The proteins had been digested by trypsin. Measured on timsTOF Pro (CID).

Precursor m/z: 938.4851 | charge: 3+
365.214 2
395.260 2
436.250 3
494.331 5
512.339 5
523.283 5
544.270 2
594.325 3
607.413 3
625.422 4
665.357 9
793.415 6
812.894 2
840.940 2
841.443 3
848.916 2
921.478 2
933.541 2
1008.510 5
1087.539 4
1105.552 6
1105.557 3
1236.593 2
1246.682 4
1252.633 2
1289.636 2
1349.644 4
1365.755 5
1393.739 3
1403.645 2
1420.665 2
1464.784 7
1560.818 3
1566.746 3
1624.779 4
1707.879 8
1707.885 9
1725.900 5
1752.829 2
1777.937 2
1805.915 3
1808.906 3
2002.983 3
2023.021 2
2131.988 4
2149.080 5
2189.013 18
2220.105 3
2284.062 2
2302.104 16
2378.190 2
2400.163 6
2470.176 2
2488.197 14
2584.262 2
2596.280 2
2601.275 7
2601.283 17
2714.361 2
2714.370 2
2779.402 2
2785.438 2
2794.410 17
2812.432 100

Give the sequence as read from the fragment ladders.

Precursor m/z 938.4851, charge 3+, neutral mass 2812.433 Da.

y-ion ladder, read starting at the C-terminus, from H2O plus a proton (19.018):
y ion 365.214: +346.196 = a gap, not read here
y ion 436.250: +71.036 = A
y ion 523.283: +87.033 = S
y ion 594.325: +71.042 = A
y ion 665.357: +71.032 = A
y ion 793.415: +128.058 = Q
y ion 921.478: +128.063 = Q
y ion 1008.510: +87.032 = S
y ion 1105.557: +97.047 = P
y ion 1252.633: +147.076 = F
y ion 1349.644: +97.011 = N(-17.03)
y ion 1420.665: +71.021 = A
y ion 1752.829: +332.164 = a gap, not read here
y ion 2131.988: +379.159 = a gap, not read here
y ion 2189.013: +57.025 = G
y ion 2302.104: +113.091 = L/I
y ion 2488.197: +186.093 = a mass that would fit W, or S + V
y ion 2601.283: +113.086 = L/I
y ion 2714.370: +113.087 = L/I
Intact peptide (MH+) less the final y ion: 99.07 = V

Start at 1.007 (a proton) and follow the b series from the N-terminus:
b ion 512.339: +511.332 = a gap, not read here
b ion 625.422: +113.083 = L/I
b ion 933.541: +308.119 = a gap, not read here
b ion 1246.682: +313.141 = a gap, not read here
b ion 1393.739: +147.057 = F
b ion 1464.784: +71.045 = A
b ion 1805.915: +341.131 = a gap, not read here
b ion 2149.080: +343.165 = a gap, not read here
b ion 2220.105: +71.025 = A
b ion 2378.190: +158.085 = a mass that would fit A + S, or G + T
b ion 2596.280: +218.090 = a mass that would fit A + F, or A + M(+15.99), or M + S
From: last b ion; to: whole peptide (MH+ - H2O); difference: 199.15 = a mass that would fit A + K

From b 933.541, y 2131.988 and the neutral mass: 251.08 = a gap, not read here
From b 933.541, y 1752.829 and the neutral mass: 128.08 = Q
From b 1246.682, y 1752.829 and the neutral mass: 185.06 = a mass that would fit A + N, or G + Q
From b 2596.280, y 365.214 and the neutral mass: 147.05 = F

So far the sequence reads VLL(186.093 Da)LG(251.08 Da)Q(185.06 Da)FAN[-17.0265]FPSQQAASAF(199.15 Da), with masses in place of the unread parts. Read L as L or I.

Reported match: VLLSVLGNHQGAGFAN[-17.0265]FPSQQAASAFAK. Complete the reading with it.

The gap of 186.093 is SV, calculated 186.100.
The gap of 251.08 is NH, calculated 251.102.
The gap of 185.06 is GAG, calculated 185.080.
The gap of 199.15 is AK, calculated 199.132.
Peptide mass: 2812.430 Da (calculated).

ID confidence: fairly confident
Fragment annotation:
* 365.214 = y3
* 395.260 = b4-H2O
* 436.250 = y4
* 494.331 = b5-H2O
* 512.339 = b5
* 523.283 = y5
* 544.270 = y11-H2O(2+)
* 594.325 = y6
* 607.413 = b6-H2O
* 625.422 = b6
* 665.357 = y7
* 793.415 = y8
* 812.894 = y16(2+)
* 921.478 = y9
* 933.541 = b9
* 1008.510 = y10
* 1087.539 = y11-H2O
* 1105.557 = y11
* 1246.682 = b13
* 1252.633 = y12
* 1289.636 = b26-H2O(2+)
* 1349.644 = y13
* 1365.755 = a14
* 1393.739 = b14
* 1403.645 = y14-NH3
* 1420.665 = y14
* 1464.784 = b15
* 1624.779 = y16
* 1752.829 = y18
* 1777.937 = a18
* 1805.915 = b18
* 2002.983 = b20-H2O
* 2131.988 = y21
* 2149.080 = b21
* 2189.013 = y22
* 2220.105 = b22
* 2284.062 = y23-H2O
* 2302.104 = y23
* 2378.190 = b24
* 2470.176 = y25-H2O
* 2488.197 = y25
* 2584.262 = y26-NH3
* 2596.280 = b26
* 2601.283 = y26
* 2714.370 = y27